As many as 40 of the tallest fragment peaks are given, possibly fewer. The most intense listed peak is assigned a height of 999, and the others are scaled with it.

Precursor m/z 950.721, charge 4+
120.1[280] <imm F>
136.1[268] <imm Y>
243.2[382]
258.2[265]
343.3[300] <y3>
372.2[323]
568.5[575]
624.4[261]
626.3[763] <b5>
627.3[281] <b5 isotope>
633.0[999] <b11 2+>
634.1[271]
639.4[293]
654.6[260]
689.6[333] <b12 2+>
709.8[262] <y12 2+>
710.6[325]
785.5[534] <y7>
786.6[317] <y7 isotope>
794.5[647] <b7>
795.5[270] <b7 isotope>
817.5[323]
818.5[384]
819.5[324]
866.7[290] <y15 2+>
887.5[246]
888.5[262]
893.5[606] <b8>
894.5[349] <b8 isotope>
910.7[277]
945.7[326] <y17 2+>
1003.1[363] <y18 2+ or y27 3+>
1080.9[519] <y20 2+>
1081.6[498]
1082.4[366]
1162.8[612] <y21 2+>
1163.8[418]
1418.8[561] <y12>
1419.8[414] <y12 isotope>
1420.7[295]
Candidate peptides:
  [Carbamidomethyl]-NPIDEPAVNQELVYGVDASAIEPFFNQPGKC[Carbamidomethyl]PVK - 30%
Observed mass: 3798.855 Da

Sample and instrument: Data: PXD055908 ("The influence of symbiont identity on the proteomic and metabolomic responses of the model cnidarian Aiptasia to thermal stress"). The analysed material came from Exaiptasia diaphana. Conditions of this sample: material: host tissue fraction (symbionts removed). Proteolysis was carried out with trypsin. For these measurements the instrument was Orbitrap Fusion Lumos and fragmentation was done by HCD. Fragment m/z values are accurate only to about 0.5.